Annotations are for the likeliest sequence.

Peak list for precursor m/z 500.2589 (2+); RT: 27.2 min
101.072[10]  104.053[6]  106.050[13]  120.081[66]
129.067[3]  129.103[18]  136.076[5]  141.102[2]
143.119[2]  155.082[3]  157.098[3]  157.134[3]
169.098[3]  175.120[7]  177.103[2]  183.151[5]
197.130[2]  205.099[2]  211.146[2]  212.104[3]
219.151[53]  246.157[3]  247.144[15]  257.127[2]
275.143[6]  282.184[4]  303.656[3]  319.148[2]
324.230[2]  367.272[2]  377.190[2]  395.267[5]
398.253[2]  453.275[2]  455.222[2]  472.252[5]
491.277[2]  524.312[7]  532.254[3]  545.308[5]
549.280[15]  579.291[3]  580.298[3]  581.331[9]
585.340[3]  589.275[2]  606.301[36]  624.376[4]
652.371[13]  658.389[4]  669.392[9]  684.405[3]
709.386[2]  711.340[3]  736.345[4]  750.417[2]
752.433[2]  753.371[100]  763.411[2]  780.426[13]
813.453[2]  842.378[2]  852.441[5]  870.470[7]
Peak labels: 175.12 is y1 +R, 549.28 is y4 +PNY, 275.14 is y4 2+, 606.30 is y5 +G, 303.66 is y5 2+, 753.37 is y6 +F, 377.19 is y6 2+, 852.44 is y7 +V, 247.14 is b2 +FV, 532.25 is y4-NH3, 589.28 is y5-NH3, 736.35 is y6-NH3, 219.15 is a2, 155.08 is int. GP, 177.10 is int. FG-CO, 205.10 is int. FG, 212.10 is int. PN, 120.08 is immonium F, 136.08 is immonium Y
Best hit: FVFGPNYR
Confidence: 0.99
Modified residues: none
Chemical formula: C49H66N12O11
Backbone bonds with an ion: 5 of 7
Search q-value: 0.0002
Observed mass: 998.503 Da

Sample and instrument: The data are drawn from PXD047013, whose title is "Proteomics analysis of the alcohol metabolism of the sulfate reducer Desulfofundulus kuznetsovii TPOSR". Organism: Desulfofundulus sp. TPOSR. Experimental condition: strain: TPOSR (DSM 110707); genome: GCF_011393055.1; material: cells; treatment: lactate (20 mM) as electron donor; time: mid-exponential phase. Protease used: trypsin. Recorded with HCD fragmentation (instrument: Orbitrap Exploris 480).